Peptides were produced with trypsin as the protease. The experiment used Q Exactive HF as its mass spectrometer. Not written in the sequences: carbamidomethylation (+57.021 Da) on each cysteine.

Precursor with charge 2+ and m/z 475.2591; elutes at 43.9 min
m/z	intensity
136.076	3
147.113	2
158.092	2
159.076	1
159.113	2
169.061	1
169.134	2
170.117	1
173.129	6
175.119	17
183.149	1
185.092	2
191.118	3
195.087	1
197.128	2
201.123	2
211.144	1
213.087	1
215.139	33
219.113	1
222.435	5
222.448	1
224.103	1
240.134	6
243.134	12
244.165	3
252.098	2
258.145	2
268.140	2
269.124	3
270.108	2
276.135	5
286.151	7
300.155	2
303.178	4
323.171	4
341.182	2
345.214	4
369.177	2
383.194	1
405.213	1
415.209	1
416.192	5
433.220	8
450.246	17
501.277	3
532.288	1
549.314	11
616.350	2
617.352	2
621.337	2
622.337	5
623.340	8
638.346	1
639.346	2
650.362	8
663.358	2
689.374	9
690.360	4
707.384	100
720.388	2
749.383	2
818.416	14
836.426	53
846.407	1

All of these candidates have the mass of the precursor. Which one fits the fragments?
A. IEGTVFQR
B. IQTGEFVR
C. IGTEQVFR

Answer A: IEGTVFQR. The matched b and y ions number 9 for A, 2 for B and 3 for C.

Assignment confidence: confident
Peak assignments: 158.092: y1-NH3; 159.076: int GT; 173.129: int TV-CO; 175.119: y1; 201.123: int TV; 215.139: a2; 240.134: int GTV-H2O; 243.134: b2; 258.145: int GTV; 276.135: int FQ; 286.151: y2-NH3; 300.155: b3; 303.178: y2; 383.194: b4-H2O; 405.213: int GTVF; 433.220: y3-NH3; 450.246: y3; 532.288: y4-NH3; 549.314: y4; 650.362: y5; 689.374: y6-H2O; 690.360: y6-NH3; 707.384: y6; 818.416: y7-H2O; 836.426: y7